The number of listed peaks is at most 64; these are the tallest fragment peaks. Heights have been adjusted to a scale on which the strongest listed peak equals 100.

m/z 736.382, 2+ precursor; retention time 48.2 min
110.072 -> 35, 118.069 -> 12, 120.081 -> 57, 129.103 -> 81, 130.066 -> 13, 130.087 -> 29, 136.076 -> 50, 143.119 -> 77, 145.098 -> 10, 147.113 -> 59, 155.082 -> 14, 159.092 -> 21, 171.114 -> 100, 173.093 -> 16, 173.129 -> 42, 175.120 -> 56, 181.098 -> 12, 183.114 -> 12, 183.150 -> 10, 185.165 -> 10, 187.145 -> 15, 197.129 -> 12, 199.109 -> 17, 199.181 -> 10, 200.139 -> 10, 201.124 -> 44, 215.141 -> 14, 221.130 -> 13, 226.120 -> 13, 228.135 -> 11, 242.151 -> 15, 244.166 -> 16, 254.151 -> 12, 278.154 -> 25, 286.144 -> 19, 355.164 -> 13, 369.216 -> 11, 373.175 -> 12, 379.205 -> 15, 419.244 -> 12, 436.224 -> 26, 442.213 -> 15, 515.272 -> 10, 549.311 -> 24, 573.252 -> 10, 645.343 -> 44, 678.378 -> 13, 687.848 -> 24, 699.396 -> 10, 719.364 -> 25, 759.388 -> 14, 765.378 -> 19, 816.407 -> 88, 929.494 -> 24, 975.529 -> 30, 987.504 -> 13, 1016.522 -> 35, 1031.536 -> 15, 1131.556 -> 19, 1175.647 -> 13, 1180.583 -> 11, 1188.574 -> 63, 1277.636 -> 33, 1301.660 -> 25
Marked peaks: {"y1": 175.120, "y3": 419.244, "y5": 645.343, "y6": 759.388, "y7": 816.407, "y8": 929.494, "y9": 1016.522, "y10": 1131.556, "y11": 1188.574, "y12": 1301.660, "b2": 171.114, "a2": 143.119, "internal LGDS": 373.175}
Top candidate: AVLGDSIGNPELMR
Certainty: very strong, 99%
Modifications: none; Explained intensity: 35%; Cleavages seen: 10 of 13; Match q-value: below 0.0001; Precursor neutral mass: 1470.749 Da; Residues whose order the peaks leave open: A1-V2, P10-E11, L12-M13

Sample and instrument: Enzyme used for proteolysis: trypsin. Method used for fragmentation: HCD.